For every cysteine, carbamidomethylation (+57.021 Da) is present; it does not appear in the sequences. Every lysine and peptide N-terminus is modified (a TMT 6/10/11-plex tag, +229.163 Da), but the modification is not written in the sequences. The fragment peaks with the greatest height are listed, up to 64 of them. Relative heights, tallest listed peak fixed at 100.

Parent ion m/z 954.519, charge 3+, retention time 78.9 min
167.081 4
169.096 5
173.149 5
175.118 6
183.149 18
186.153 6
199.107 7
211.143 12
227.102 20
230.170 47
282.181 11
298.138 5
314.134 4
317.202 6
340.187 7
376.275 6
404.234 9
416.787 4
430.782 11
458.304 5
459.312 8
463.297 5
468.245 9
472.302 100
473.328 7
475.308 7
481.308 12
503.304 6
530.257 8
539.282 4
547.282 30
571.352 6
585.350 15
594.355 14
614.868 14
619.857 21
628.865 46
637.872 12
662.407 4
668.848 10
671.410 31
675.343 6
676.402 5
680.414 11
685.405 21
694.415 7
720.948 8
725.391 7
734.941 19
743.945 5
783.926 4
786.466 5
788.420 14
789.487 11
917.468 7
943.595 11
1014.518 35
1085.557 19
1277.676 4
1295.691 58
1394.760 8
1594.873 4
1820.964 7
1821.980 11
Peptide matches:
#1 SSVKT(+79.97)PESIVPIAPELQPSTSR (0.98)
Monoisotopic mass: 2860.5353 Da
Explained intensity: 75%
Backbone bonds with an ion: 15 of 21
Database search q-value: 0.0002
From protein: Mediator of DNA damage checkpoint protein 1 (MDC1, Q14676)
Residues: 1563-1584
Taxon: Homo sapiens
Fragment matches:
mz,ion
175.118,y_1
547.282,y_5
675.343,y_6
788.420,y_7
917.468,y_8
1014.518,y_9
1085.557,y_10
1295.691,y_12
1394.760,y_13
1594.873,y_15
1820.964,y_17
317.202,b_1
404.234,b_2
503.304,b_3
430.782,b_4²⁺
783.926,b_10²⁺
530.257,y_5-NH3
1277.676,y_12-H2O
943.595,b_5-H3PO4
472.302,b_5-H3PO4²⁺
585.350,b_7-H3PO4²⁺
628.865,b_8-H3PO4²⁺
668.848,b_8-H2O²⁺
685.405,b_9-H3PO4²⁺
725.391,b_9-H2O²⁺
734.941,b_10-H3PO4²⁺
475.308,a_3
169.096,internal-AP
183.149,internal-PI-CO
199.107,internal-PE-CO
211.143,internal-PI
227.102,internal-PE
282.181,internal-PIA
298.138,internal-APE
314.134,internal-PES
340.187,internal-PEL
468.245,internal-PELQ
539.282,internal-KT(+79.97)
230.170,tag ion
1821.980,y_17 iso1

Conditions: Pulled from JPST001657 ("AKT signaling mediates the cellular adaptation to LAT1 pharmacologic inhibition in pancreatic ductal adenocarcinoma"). The sample was sourced from Homo sapiens. Protein cleavage by trypsin. What were the spectra measured on? Q Exactive.